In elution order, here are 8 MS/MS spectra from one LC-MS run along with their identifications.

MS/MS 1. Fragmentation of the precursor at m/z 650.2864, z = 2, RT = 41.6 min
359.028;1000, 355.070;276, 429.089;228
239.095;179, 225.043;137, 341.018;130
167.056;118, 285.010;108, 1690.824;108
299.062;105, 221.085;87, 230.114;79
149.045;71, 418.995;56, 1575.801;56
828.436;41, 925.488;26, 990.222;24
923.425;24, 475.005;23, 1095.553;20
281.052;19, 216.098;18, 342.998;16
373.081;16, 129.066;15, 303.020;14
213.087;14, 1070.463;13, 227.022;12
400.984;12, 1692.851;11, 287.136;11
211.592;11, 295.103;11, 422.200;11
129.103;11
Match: TNAVAHVDDM[Oxidation]PN
P(correct): 90%
PTMs: oxidation on M10
Elemental formula: C52H82N16O21S
Error: +1.6 ppm
Share of listed intensity explained: 5%
Backbone bonds with an ion: 4 of 11
From protein: Hemoglobin subunit alpha (HBA1, P69905)
Protein's organism: Homo sapiens
Fragment ions:
230.114  y2
923.425  b9
216.098  b2
213.087  y2-NH3
1070.463  b10
287.136  b3

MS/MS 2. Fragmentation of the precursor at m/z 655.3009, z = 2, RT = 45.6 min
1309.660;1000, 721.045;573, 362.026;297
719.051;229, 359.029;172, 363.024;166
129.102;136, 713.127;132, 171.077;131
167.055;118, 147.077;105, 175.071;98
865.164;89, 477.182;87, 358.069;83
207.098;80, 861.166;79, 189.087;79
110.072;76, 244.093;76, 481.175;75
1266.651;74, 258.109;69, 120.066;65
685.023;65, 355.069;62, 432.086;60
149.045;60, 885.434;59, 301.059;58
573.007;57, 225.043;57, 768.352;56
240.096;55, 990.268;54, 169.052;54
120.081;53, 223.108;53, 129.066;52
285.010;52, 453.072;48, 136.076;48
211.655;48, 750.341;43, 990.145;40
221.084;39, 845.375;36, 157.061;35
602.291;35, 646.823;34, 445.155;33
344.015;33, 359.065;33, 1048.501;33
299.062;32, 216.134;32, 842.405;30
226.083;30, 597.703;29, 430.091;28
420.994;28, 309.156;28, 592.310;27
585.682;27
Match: SSSYSKQFTSST
P(correct): 90%
PTMs: none
Elemental formula: C55H84N14O23
Error: +3.0 ppm
Share of listed intensity explained: 14%
Backbone bonds with an ion: 6 of 11
From protein: Fibrinogen alpha chain (FGA, P02671)
Protein's organism: Homo sapiens
Fragment ions:
147.077  a2
175.071  b2
207.098  y2
189.087  y2-H2O
244.093  b3-H2O
120.066  y1
885.434  y8
768.352  b7
120.081  immonium F
136.076  immonium Y
750.341  b7-H2O
157.061  b2-H2O
1048.501  y9

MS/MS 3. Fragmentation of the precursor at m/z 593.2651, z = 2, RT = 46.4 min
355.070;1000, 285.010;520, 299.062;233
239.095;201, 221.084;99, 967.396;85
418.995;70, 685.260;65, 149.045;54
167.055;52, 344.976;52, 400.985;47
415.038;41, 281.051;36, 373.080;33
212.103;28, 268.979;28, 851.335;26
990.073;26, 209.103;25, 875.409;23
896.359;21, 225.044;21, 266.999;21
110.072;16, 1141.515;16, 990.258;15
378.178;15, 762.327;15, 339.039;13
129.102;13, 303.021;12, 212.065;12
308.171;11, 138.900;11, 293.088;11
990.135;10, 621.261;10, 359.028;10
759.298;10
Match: AHVDDM[Oxidation]PNALS
P(correct): 90%
PTMs: oxidation on M6
Elemental formula: C48H76N14O19S
Error: +2.1 ppm
Share of listed intensity explained: 8%
Backbone bonds with an ion: 5 of 10
From protein: Hemoglobin subunit alpha (HBA1, P69905)
Protein's organism: Homo sapiens
Fragment ions:
967.396  b9
685.260  b6
209.103  b2
896.359  b8
110.072  immonium H
308.171  b3
621.261  b6-CH4SO

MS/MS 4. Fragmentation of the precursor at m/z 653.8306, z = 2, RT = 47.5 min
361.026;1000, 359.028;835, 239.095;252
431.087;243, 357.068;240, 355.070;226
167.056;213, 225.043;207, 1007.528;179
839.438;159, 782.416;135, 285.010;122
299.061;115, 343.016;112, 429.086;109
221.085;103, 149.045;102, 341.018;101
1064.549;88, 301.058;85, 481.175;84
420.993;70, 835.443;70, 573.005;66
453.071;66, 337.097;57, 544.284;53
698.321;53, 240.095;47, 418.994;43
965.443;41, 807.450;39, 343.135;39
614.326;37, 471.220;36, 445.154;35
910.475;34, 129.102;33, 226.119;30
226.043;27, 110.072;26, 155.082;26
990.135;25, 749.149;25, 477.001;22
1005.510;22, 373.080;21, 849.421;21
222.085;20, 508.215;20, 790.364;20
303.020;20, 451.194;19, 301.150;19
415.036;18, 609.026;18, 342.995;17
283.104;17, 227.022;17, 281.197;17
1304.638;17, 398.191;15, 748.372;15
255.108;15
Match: GNAGPAGPAGPRGEV
P(correct): 90%
PTMs: none
Elemental formula: C54H87N19O19
Error: +3.1 ppm
Share of listed intensity explained: 11%
Backbone bonds with an ion: 6 of 14
From protein: Collagen alpha-2(I) chain (COL1A2, P08123)
Protein's organism: Homo sapiens
Fragment ions:
1007.528  y11
839.438  y9
782.416  y8
1064.549  y12
614.326  y6
910.475  y10
508.215  b7-NH3
451.194  b6-NH3
283.104  b4-NH3

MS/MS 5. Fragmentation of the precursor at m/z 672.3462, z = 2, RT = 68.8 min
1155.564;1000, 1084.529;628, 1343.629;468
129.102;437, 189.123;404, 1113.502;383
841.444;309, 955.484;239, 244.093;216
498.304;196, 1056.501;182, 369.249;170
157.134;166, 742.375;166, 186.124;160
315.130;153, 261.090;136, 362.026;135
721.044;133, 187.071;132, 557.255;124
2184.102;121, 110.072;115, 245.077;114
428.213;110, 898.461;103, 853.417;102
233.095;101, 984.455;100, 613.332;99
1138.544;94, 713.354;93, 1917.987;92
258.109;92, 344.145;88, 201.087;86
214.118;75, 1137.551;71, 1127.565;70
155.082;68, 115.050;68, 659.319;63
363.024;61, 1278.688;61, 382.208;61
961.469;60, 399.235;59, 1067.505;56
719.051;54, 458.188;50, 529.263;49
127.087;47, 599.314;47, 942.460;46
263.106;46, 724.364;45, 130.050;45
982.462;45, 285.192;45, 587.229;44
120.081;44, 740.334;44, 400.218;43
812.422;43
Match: GKVNVDEVGGEALG
P(correct): 99%
PTMs: none
Elemental formula: C56H94N16O22
Error: +3.7 ppm
Share of listed intensity explained: 56%
Backbone bonds with an ion: 11 of 13
From protein: Hemoglobin subunit beta (HBB, P68871)
Protein's organism: Homo sapiens
Fragment ions:
1155.564  b12
1084.529  b11
189.123  y2
841.444  b8
955.484  b10
244.093  int. GGE
498.304  b5
742.375  b7
186.124  b2
315.130  int. GGEA
187.071  int. GE
245.077  int. DE
428.213  y5-H2O
898.461  b9
613.332  b6
1138.544  b12-NH3
258.109  int. GEA
344.145  int. VDE
201.087  int. EA
214.118  int. VN
1137.551  b12-H2O
1127.565  a12
115.050  int. GG
382.208  b4-NH3
399.235  b4
1067.505  b11-NH3
458.188  int. NVDE
724.364  b7-H2O
285.192  b3

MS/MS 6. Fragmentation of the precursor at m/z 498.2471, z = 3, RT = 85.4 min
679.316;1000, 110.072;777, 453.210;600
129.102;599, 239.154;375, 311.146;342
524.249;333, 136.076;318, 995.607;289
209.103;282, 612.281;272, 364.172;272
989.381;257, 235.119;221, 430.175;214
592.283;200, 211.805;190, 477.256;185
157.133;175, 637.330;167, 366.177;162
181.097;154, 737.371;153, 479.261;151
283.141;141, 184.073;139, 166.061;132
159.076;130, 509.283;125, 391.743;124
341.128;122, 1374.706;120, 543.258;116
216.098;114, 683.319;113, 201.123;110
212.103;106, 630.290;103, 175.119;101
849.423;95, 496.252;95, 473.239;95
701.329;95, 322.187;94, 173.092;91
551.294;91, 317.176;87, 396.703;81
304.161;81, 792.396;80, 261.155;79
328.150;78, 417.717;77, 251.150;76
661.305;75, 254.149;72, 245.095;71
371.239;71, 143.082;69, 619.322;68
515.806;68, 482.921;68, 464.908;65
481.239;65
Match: M[Oxidation]PNALSALSDLHAH
P(correct): 99%
PTMs: oxidation on M1
Elemental formula: C63H101N19O21S
Error: +3.7 ppm
Share of listed intensity explained: 48%
Backbone bonds with an ion: 9 of 13
From protein: Hemoglobin subunit alpha (HBA1, P69905)
Protein's organism: Homo sapiens
Fragment ions:
679.316  y6
110.072  immonium H
453.210  int. SDLH
209.103  y2-H2O
612.281  b6-H2O
364.172  y3
430.175  b4
592.283  y5
477.256  y4
637.330  b7-CH4SO
366.177  b4-CH4SO
181.097  b2-CH4SO
479.261  b5-CH4SO
283.141  int. PNA
341.128  b3-H2O
543.258  b5
683.319  b7-H2O
630.290  b6
701.329  b7
322.187  int. LHA
396.703  y7^2
792.396  y7
661.305  y6-H2O
245.095  b2

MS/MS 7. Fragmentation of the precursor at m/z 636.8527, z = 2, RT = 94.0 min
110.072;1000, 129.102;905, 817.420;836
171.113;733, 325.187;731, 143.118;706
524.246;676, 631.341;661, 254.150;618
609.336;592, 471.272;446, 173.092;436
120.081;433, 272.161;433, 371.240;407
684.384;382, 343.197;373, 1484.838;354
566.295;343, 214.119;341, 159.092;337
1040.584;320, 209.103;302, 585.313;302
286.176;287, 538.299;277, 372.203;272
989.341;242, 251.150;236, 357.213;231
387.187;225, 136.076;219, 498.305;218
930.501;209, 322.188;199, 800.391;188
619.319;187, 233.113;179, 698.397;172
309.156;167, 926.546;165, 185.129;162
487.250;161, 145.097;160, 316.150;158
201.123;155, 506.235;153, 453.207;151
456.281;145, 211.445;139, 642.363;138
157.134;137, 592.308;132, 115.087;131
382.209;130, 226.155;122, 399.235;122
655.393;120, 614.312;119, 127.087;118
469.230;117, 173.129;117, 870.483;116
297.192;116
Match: AVTALWGKVNVD
P(correct): 99%
PTMs: none
Elemental formula: C58H93N15O17
Error: +2.7 ppm
Share of listed intensity explained: 41%
Backbone bonds with an ion: 7 of 11
From protein: Hemoglobin subunit beta (HBB, P68871)
Protein's organism: Homo sapiens
Fragment ions:
817.420  y7
171.113  b2
325.187  b4-H2O
143.118  a2
631.341  y6
254.150  b3-H2O
471.272  int. WGKV
272.161  b3
343.197  b4
159.092  immonium W
1040.584  b10
286.176  int. TAL
372.203  int. WGK
930.501  y8
800.391  y7-NH3
233.113  y2
926.546  b9
456.281  b5
642.363  b6
399.235  int. GKVN
614.312  y6-NH3

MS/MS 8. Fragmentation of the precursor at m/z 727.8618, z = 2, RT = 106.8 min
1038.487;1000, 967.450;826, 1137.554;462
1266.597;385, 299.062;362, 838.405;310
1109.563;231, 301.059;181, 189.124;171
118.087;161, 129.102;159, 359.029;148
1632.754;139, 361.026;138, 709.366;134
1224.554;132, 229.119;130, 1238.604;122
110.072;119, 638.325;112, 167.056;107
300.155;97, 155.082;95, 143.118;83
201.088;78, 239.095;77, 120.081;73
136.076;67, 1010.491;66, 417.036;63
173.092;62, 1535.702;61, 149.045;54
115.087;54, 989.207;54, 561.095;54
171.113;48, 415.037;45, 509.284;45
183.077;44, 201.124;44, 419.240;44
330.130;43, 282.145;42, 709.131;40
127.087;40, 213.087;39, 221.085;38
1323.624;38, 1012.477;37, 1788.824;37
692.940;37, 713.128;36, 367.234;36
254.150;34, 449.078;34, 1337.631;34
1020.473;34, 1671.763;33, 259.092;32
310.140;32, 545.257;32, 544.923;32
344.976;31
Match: [Gln->pyro-Glu]-QRLQEAEEAVEAV
P(correct): 99%
PTMs: cyclisation to pyroglutamate on the N-terminus
Elemental formula: C61H99N17O24
Error: +2.9 ppm
Share of listed intensity explained: 61%
Backbone bonds with an ion: 9 of 12
From protein: Myosin-7 (MYH7, P12883)
Protein's organism: Homo sapiens
Fragment ions:
1038.487  b9
967.450  b8
1137.554  b10
1266.597  b11
838.405  b7
1109.563  a10
189.124  y2
118.087  y1
709.366  b6
229.119  int. VE
1238.604  a11
638.325  b5
300.155  y3-H2O
201.088  int. EA
1010.491  a9
173.092  int. EA-CO
171.113  y2-H2O
509.284  b4
183.077  int. EA-H2O
201.124  int. VE-CO
330.130  int. EAE
1337.631  b12
1020.473  b9-H2O
259.092  int. EE

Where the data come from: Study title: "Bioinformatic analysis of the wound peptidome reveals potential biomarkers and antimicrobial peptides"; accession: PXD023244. Sample: Homo sapiens. Conditions of this sample: material: wound fluid; method: Q Exactive HF-X, label free, data-dependent acquisition. Sample preparation did not include digestion with a protease.